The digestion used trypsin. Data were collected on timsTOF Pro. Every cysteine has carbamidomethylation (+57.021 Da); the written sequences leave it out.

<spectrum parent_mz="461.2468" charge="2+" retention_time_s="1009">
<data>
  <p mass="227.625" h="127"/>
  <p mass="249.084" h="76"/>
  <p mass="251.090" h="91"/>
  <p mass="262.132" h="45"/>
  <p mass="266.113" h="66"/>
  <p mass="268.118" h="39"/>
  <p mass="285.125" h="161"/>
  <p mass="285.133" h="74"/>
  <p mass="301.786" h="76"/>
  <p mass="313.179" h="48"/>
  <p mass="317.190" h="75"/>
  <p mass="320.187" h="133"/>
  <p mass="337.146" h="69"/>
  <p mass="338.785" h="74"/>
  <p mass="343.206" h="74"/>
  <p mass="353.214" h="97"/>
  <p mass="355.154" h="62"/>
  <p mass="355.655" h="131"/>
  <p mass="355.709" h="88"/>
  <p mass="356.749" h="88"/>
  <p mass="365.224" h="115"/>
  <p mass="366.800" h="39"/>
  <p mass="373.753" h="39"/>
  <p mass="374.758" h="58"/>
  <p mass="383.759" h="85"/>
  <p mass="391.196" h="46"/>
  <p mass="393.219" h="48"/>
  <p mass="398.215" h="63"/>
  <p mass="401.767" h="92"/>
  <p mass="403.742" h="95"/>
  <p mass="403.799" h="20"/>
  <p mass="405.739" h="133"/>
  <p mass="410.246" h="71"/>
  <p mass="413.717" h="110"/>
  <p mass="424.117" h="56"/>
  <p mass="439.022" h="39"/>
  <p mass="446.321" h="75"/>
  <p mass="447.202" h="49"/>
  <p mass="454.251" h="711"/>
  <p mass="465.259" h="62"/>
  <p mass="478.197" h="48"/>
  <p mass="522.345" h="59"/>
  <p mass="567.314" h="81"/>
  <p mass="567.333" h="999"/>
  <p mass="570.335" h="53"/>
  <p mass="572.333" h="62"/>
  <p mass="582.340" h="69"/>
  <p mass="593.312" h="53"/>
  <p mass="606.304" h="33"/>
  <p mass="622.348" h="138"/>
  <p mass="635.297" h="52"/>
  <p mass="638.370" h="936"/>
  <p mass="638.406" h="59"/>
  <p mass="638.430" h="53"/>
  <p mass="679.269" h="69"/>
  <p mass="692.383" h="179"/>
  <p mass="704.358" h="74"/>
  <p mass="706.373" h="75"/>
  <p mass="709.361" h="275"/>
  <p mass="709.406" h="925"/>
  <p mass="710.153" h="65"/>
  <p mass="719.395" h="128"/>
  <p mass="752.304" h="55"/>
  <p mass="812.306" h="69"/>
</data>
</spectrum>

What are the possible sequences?
DPAALHAAR - 99%

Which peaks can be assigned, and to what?
227.625 → y4^2
266.113 → b3-H2O
317.190 → y3
337.146 → b4-H2O
353.214 → int(PAAL)
355.154 → b4
393.219 → int(AALH)
454.251 → y4
567.333 → y5
638.370 → y6
692.383 → y7-NH3
709.406 → y7

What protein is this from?
Aminopeptidase N (pepN, P37893), residues 625 to 633.

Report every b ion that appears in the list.
b4.

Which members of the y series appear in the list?
y3, y4, y5, y6 and y7.

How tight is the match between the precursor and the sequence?
The calculated value is m/z 461.2487, and the resulting error is -4.1 ppm.